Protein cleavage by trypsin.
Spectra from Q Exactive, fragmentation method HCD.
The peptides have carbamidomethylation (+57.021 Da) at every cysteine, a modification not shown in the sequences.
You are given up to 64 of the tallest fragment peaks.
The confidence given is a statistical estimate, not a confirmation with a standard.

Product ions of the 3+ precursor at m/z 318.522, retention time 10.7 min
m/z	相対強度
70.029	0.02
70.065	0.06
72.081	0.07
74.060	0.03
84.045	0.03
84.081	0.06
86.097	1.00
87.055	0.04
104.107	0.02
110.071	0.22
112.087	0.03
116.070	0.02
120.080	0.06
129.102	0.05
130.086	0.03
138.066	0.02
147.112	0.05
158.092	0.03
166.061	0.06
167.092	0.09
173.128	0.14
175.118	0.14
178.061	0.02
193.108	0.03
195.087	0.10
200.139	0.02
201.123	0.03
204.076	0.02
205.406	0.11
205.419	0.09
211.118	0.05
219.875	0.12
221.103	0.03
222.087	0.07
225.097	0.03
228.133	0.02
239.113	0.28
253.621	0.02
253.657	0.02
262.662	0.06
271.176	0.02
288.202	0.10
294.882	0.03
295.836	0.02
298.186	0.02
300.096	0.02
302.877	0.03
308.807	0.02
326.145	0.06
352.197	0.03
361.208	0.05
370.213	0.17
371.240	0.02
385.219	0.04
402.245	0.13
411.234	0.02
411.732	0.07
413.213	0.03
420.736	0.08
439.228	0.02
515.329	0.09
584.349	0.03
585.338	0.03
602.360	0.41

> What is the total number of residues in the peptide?
Its length is 8 residues.

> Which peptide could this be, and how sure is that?
1. LTHSLNIR, very strong

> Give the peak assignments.
74.06 -> immonium T; 86.10 -> immonium L/I; 87.06 -> immonium N; 110.07 -> immonium H; 112.09 -> immonium R-NH3; 158.09 -> y1-NH3; 173.13 -> SL-CO internal; 175.12 -> y1; 200.14 -> LN-CO internal; 201.12 -> SL internal; 211.12 -> TH-CO internal; 221.10 -> TH-H2O internal; 225.10 -> HS internal; 228.13 -> LN internal; 239.11 -> TH internal; 271.18 -> y2-NH3; 288.20 -> y2; 326.15 -> THS internal; 352.20 -> b3; 361.21 -> y6-H2O^2; 370.21 -> y6^2; 385.22 -> y3-NH3; 402.25 -> y3; 411.23 -> a4; 411.73 -> y7-H2O^2; 420.74 -> y7^2; 439.23 -> b4; 515.33 -> y4; 584.35 -> y5-H2O; 585.34 -> y5-NH3; 602.36 -> y5

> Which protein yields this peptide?
Titin (Ttn, A2ASS6), residues 3027 to 3034.